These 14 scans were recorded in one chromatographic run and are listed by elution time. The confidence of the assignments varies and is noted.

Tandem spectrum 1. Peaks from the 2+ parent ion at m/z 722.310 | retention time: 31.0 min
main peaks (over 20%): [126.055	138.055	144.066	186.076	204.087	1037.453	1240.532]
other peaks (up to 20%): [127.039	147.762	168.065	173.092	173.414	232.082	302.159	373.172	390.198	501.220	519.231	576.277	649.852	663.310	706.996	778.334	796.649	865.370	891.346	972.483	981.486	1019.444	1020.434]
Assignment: ATSDSWNEK with O-linked sugar of composition HexNAc2 (+406.159 Da) (unlocalised) (confidence 90%)
Fragment assignments: y3+ (390.198), y4+ (576.277), y5+ (663.310), y6+ (778.334), y7+ (865.370), b2+ (173.092), b8+ (891.346), y3-NH3+ (373.172), HexNAc fragment oxonium (138.055), HexNAc fragment oxonium (144.066), HexNAc-2H2O oxonium (168.065), HexNAc-H2O oxonium (186.076), HexNAc oxonium (204.087), Y0++ (519.231), Y0+ (1037.453), Y1+ (1240.532)

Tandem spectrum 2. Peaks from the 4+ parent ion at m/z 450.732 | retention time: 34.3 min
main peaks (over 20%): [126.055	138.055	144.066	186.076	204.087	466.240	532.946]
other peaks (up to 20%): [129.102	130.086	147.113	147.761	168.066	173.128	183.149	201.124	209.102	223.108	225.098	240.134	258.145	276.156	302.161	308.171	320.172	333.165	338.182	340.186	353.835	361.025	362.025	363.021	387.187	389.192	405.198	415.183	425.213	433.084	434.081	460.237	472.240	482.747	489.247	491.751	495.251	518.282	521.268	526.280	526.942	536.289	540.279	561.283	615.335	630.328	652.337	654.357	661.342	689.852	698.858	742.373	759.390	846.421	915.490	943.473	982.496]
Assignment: LSHSTKPSGSPLEEK with O-linked sugar of composition HexNAc1 (+203.079 Da); the site is not settled (confidence 90%)
Fragment assignments: y1+ (147.113), y2+ (276.156), y3+ (405.198), y4+ (518.282), y5+ (615.335), y5++ (308.171), y7+ (759.390), y8+ (846.421), y9+ (943.473), y9++ (472.240), y10++ (536.289), y12++ (630.328), y13++ (698.858), y13+++ (466.240), y14++ (742.373), y14+++ (495.251), b2+ (201.124), b3+ (338.182), b4+ (425.213), b6+ (654.357), b10+ (982.496), b10++ (491.751), b11++ (540.279), b13++ (661.342), y1-H2O+ (129.102), y1-NH3+ (130.086), y2-H2O+ (258.145), y3-H2O+ (387.187), y13-H2O++ (689.852), b3-H2O+ (320.172), b10-H2O++ (482.747), b13-H2O++ (652.337), a2+ (173.128), HexNAc fragment oxonium (138.055), HexNAc fragment oxonium (144.066), HexNAc-2H2O oxonium (168.066), HexNAc-H2O oxonium (186.076), HexNAc oxonium (204.087), Y0+++ (532.946), int SH (225.098), int PLE (340.186)

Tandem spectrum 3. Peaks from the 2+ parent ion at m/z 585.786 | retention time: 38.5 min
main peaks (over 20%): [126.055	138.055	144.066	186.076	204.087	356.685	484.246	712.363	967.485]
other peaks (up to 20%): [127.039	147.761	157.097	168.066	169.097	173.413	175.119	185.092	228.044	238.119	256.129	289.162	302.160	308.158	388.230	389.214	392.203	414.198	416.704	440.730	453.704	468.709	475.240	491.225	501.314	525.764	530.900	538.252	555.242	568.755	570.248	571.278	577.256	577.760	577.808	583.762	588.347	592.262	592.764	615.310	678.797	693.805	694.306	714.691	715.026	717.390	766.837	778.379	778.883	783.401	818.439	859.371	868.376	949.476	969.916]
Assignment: S[Glycan:O-HexNAc1]PAPPEVDR (confidence 90%)
Modified residues: O-linked sugar of composition HexNAc1 on S1
Molecular formula: C49H79N13O20
From protein: Nidogen-2 (NID2, Q14112)
Residues whose order the peaks leave open: P5-E6, V7-D8
Fragment assignments: y1+ (175.119), y3+ (389.214), y5+ (615.310), y5++ (308.158), y6+ (712.363), y6++ (356.685), y7+ (783.401), y7++ (392.203), y8++ (440.730), b2+ (185.092), b3+ (256.129), b3-H2O+ (238.119), a2+ (157.097), HexNAc fragment oxonium (138.055), HexNAc fragment oxonium (144.066), HexNAc-2H2O oxonium (168.066), HexNAc-H2O oxonium (186.076), HexNAc oxonium (204.087), Y0++ (484.246), Y0+ (967.485), int PA (169.097), int PPEVD (538.252)

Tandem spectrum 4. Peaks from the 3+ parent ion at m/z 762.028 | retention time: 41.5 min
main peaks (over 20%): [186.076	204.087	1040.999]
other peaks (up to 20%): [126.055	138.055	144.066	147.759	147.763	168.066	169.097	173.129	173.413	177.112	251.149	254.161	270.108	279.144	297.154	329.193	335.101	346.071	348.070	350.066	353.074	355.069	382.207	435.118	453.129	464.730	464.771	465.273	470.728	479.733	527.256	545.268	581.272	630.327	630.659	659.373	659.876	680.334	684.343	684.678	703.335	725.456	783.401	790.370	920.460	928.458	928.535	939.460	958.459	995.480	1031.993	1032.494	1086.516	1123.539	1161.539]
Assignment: none found

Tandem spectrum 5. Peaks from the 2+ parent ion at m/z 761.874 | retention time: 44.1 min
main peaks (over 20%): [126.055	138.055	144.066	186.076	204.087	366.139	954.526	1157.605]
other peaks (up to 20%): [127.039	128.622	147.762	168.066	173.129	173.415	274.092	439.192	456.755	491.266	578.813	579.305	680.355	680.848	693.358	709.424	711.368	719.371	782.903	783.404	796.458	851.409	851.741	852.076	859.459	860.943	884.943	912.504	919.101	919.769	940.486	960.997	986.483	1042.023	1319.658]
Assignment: unidentified

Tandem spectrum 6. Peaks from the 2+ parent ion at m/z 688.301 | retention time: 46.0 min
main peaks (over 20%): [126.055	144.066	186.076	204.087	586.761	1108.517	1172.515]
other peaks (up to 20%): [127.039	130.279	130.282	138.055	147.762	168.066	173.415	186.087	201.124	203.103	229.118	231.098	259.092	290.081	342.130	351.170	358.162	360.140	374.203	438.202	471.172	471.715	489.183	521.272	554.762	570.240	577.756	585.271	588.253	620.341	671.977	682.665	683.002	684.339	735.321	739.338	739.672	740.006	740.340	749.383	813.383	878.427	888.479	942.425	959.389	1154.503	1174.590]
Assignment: TEEEVFSGM[Oxidation]K with O-linked sugar of composition HexNAc1 (+203.079 Da) (unlocalised) (confidence 90%)
Fragment assignments: y3+ (351.170), y4+ (438.202), y5+ (585.271), y6+ (684.339), y7+ (813.383), y8+ (942.425), y8++ (471.715), b2+ (231.098), b3+ (360.140), b4+ (489.183), b5+ (588.253), b6+ (735.321), y4-CH4SO+ (374.203), y5-CH4SO+ (521.272), y6-CH4SO+ (620.341), y7-CH4SO+ (749.383), y8-CH4SO+ (878.427), b3-H2O+ (342.130), b4-H2O+ (471.172), b5-H2O+ (570.240), a2+ (203.103), HexNAc fragment oxonium (138.055), HexNAc fragment oxonium (144.066), HexNAc-2H2O oxonium (168.066), HexNAc-H2O oxonium (186.076), HexNAc oxonium (204.087), Y0++ (586.761), Y0+ (1172.515), int EV-CO (201.124), int EV (229.118), int EE (259.092), int EEV (358.162)

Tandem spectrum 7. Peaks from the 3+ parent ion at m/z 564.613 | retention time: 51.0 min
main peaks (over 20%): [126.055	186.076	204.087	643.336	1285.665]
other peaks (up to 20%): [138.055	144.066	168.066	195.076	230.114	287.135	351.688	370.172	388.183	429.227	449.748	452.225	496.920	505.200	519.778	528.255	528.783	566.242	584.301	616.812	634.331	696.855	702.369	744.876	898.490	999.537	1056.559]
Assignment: TQGTPVHLNYR with O-linked sugar of composition HexNAc2 (+406.159 Da) (unlocalised) (confidence 90%)
Fragment assignments: y3+ (452.225), y5+ (702.369), y5++ (351.688), y7+ (898.490), y7++ (449.748), y8+ (999.537), y9+ (1056.559), y9++ (528.783), b2+ (230.114), b3+ (287.135), b4+ (388.183), b6+ (584.301), y9-H2O++ (519.778), b4-H2O+ (370.172), HexNAc fragment oxonium (138.055), HexNAc fragment oxonium (144.066), HexNAc-2H2O oxonium (168.066), HexNAc-H2O oxonium (186.076), HexNAc oxonium (204.087), Y0+++ (429.227), Y1+++ (496.920), Y0++ (643.336), Y1++ (744.876), Y0+ (1285.665), int HLNY (528.255)

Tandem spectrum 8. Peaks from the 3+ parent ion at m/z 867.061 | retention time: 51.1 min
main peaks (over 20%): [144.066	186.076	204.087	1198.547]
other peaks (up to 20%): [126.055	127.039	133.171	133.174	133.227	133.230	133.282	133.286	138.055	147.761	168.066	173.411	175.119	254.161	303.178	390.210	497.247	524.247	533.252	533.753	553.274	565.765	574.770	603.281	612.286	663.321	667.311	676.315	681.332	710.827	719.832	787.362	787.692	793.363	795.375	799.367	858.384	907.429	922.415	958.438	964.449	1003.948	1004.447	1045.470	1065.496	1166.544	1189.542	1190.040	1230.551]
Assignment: RPGGEPSPEGTTGQSYNQYSQR with O-linked sugar of composition HexNAc1 (+203.079 Da); the site is not settled (confidence 90%)
Fragment assignments: y1+ (175.119), y2+ (303.178), y3+ (390.210), y4+ (553.274), y6+ (795.375), y7+ (958.438), y8+ (1045.470), y10+ (1230.551), b2+ (254.161), b5+ (497.247), b7+ (681.332), b9+ (907.429), b10+ (964.449), b11+ (1065.496), b11++ (533.252), b12+ (1166.544), b13++ (612.286), b14++ (676.315), b15++ (719.832), b17++ (858.384), b18++ (922.415), b19++ (1003.948), b7-H2O+ (663.321), b11-H2O++ (524.247), b12-H2O++ (574.770), b13-H2O++ (603.281), b14-H2O++ (667.311), b15-H2O++ (710.827), HexNAc fragment oxonium (138.055), HexNAc fragment oxonium (144.066), HexNAc-2H2O oxonium (168.066), HexNAc-H2O oxonium (186.076), HexNAc oxonium (204.087), Y0+++ (799.367), Y0++ (1198.547), b11++ 13C (533.753), b19++ 13C (1004.447)

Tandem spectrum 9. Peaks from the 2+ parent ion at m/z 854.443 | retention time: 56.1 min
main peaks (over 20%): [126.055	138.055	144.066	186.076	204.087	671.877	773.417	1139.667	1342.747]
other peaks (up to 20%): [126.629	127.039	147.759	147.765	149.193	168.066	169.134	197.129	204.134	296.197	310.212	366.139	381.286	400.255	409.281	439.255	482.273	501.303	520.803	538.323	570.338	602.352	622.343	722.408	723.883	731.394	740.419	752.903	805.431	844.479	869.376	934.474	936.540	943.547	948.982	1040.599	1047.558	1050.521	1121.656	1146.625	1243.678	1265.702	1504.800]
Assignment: VPVLETTPVGK, carrying O-linked sugar of composition HexNAc2Hex1 (+568.212 Da) at an undetermined site (confidence 90%)
Fragment assignments: y2+ (204.134), y4+ (400.255), y5+ (501.303), y6+ (602.352), y7+ (731.394), y8+ (844.479), y9+ (943.547), y10+ (1040.599), y10++ (520.803), b2+ (197.129), b3+ (296.197), b4+ (409.281), b5+ (538.323), b7+ (740.419), b9+ (936.540), b7-H2O+ (722.408), a2+ (169.134), a4+ (381.286), HexNAc fragment oxonium (138.055), HexNAc fragment oxonium (144.066), HexNAc-2H2O oxonium (168.066), HexNAc-H2O oxonium (186.076), HexNAc oxonium (204.087), HexHexNAc oxonium (366.139), Y0++ (570.338), Y1++ (671.877), Y0+ (1139.667), Y1+ (1342.747), int PVL (310.212), int PVLE (439.255)

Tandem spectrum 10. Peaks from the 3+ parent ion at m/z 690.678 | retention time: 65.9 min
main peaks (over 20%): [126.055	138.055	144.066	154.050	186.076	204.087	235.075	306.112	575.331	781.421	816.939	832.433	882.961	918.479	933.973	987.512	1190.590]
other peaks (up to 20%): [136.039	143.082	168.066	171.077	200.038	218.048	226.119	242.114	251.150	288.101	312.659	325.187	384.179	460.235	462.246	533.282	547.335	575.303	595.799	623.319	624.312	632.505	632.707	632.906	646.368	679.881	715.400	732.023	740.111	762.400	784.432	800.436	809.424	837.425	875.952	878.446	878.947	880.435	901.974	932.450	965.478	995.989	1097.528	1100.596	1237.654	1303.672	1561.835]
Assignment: no peptide assigned

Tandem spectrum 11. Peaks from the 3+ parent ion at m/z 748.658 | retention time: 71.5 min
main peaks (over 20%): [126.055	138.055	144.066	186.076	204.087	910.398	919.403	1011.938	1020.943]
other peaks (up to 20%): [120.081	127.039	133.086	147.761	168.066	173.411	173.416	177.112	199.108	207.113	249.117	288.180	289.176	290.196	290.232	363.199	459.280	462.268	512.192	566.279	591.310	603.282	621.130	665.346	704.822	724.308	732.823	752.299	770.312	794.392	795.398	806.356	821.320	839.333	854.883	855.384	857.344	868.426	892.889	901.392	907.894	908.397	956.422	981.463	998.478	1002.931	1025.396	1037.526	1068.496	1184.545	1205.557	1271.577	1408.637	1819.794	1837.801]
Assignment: EPFSGDHSADGFEVTSR + O-linked sugar of composition HexNAc2 (+406.159 Da) (site open) (confidence 90%)
Fragment assignments: y3+ (363.199), y4+ (462.268), y5+ (591.310), y7+ (795.398), y9+ (981.463), y10+ (1068.496), y11+ (1205.557), y11++ (603.282), y14++ (732.823), y15++ (806.356), y16++ (854.883), b7+ (770.312), b8+ (857.344), y14-NH3++ (724.308), b7-H2O+ (752.299), b8-H2O+ (839.333), b10-H2O+ (1025.396), a2+ (199.108), HexNAc fragment oxonium (138.055), HexNAc fragment oxonium (144.066), HexNAc-2H2O oxonium (168.066), HexNAc-H2O oxonium (186.076), HexNAc oxonium (204.087), Y0++ (919.403), Y1++ (1020.943), Y0+ (1837.801), imm(F) (120.081), y16++ 13C (855.384)

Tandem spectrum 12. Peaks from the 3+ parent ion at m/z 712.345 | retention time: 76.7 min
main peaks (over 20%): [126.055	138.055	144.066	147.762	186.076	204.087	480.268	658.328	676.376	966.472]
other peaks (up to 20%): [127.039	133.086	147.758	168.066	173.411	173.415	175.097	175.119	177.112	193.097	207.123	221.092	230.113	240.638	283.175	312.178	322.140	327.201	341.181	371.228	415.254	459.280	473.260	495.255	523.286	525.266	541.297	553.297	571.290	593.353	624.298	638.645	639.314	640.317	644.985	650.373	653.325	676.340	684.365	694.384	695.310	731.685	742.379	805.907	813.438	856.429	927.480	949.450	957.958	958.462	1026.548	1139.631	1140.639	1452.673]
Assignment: GYT[Glycan:O-HexNAc1]QDNNIVNYGIPAHR (confidence 90%)
Modified residues: O-linked sugar of composition HexNAc1 on T3
Molecular formula: C92H139N27O32
From protein: Latent-transforming growth factor beta-binding protein 3 (LTBP3, Q9NS15)
Residues whose order the peaks leave open: G1-Y2, Q4-D5, P14-A15
Fragment assignments: y1+ (175.119), y2+ (312.178), y4+ (480.268), y4++ (240.638), y5+ (593.353), y6+ (650.373), y7+ (813.438), y8+ (927.480), y9+ (1026.548), y10+ (1139.631), y12++ (684.365), y14++ (805.907), y15++ (856.429), y15+++ (571.290), b2+ (221.092), b3+ (322.140), b13+ (1452.673), a2+ (193.097), HexNAc fragment oxonium (138.055), HexNAc fragment oxonium (144.066), HexNAc-2H2O oxonium (168.066), HexNAc-H2O oxonium (186.076), HexNAc oxonium (204.087), Y0++ (966.472), int TQ (230.113), int NIV (327.201), y10+ 13C (1140.639)

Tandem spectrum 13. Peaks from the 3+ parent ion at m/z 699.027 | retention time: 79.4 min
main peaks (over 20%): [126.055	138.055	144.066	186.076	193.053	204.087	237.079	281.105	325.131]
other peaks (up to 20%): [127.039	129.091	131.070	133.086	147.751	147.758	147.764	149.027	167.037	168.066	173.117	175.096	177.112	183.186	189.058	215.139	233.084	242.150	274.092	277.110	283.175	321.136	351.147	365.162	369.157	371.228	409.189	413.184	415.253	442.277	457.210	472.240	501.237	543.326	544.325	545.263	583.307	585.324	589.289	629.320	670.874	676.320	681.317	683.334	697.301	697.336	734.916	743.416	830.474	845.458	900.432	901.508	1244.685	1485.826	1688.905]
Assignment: IQTELASSLTPGLR with O-linked sugar of composition HexNAc3 (+609.238 Da) (unlocalised) (confidence 90%)
Fragment assignments: y3++ (173.117), y4+ (442.277), y5+ (543.326), y8+ (830.474), y9+ (901.508), y12+ (1244.685), b2+ (242.150), b4+ (472.240), b5+ (585.324), HexNAc fragment oxonium (138.055), HexNAc fragment oxonium (144.066), HexNAc-2H2O oxonium (168.066), HexNAc-H2O oxonium (186.076), HexNAc oxonium (204.087), Y0++ (743.416), Y0+ (1485.826), Y1+ (1688.905), int LT (215.139)

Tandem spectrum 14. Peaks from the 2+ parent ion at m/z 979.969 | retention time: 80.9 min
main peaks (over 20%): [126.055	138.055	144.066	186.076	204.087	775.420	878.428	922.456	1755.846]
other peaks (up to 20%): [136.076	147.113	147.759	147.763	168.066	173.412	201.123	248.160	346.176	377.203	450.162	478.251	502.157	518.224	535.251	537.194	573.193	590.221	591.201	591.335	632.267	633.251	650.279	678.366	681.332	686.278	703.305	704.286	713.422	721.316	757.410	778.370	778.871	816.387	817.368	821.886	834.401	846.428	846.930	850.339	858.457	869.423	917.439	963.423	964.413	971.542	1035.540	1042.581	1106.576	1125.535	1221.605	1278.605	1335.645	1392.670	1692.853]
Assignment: ISYGNDALM[Oxidation]PSLTETK, carrying O-linked sugar of composition HexNAc1 (+203.079 Da) at an undetermined site (confidence 90%)
Fragment assignments: y1+ (147.113), y2+ (248.160), y3+ (377.203), y4+ (478.251), y5+ (591.335), y6+ (678.366), y7+ (775.420), y8+ (922.456), y9+ (1035.540), y10+ (1106.576), y11+ (1221.605), y12+ (1335.645), y13+ (1392.670), y14++ (778.370), y15++ (821.886), b2+ (201.123), b5+ (535.251), b6+ (650.279), b7+ (721.316), b8+ (834.401), b12+ (1278.605), y7-H2O+ (757.410), y8-CH4SO+ (858.457), y9-CH4SO+ (971.542), y10-CH4SO+ (1042.581), b3-H2O+ (346.176), b5-NH3+ (518.224), b6-H2O+ (632.267), b6-NH3+ (633.251), b7-H2O+ (703.305), b7-NH3+ (704.286), b8-H2O+ (816.387), b8-NH3+ (817.368), b9-CH4SO+ (917.439), b9-H2O+ (963.423), b9-NH3+ (964.413), HexNAc fragment oxonium (138.055), HexNAc fragment oxonium (144.066), HexNAc-2H2O oxonium (168.066), HexNAc-H2O oxonium (186.076), HexNAc oxonium (204.087), Y0++ (878.428), Y0+ (1755.846), int YGND (450.162), imm(Y) (136.076), y14++ 13C (778.871)

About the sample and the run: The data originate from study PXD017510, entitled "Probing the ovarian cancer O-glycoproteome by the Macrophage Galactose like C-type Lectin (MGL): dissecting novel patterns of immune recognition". Sample species: Homo sapiens. The study probes the ovarian cancer O-glycoproteome for Tn-carrying glycopeptides that bind the dendritic cell lectin MGL, using lectin weak affinity chromatography with MGL or VVA on glycoengineered ovarian cancer cells (COSMC knockout SimpleCells) and tumor tissues. These runs are VVA-enriched glycopeptides from total cell lysate or secretome of two ovarian cancer cell lines. Cell lysate or neuraminidase-treated conditioned medium digested with trypsin, C18 cleanup, neuraminidase, VVA lectin weak affinity chromatography enrichment of Tn glycopeptides, StageTip desalting; nanoLC Orbitrap Fusion with top-5 HCD and ETD fragmentation. Conditions of this sample: strain: OVCAR-3; material: secretome (conditioned culture medium); genotype: COSMC knockout (SimpleCell); medium: RPMI 1640 with 10% fetal calf serum; health: ovarian cancer; extract: VVA lectin weak affinity chromatography Tn-glycopeptide enrichment. Proteins were cut into peptides with trypsin. Which instrument and fragmentation? Orbitrap Fusion and HCD.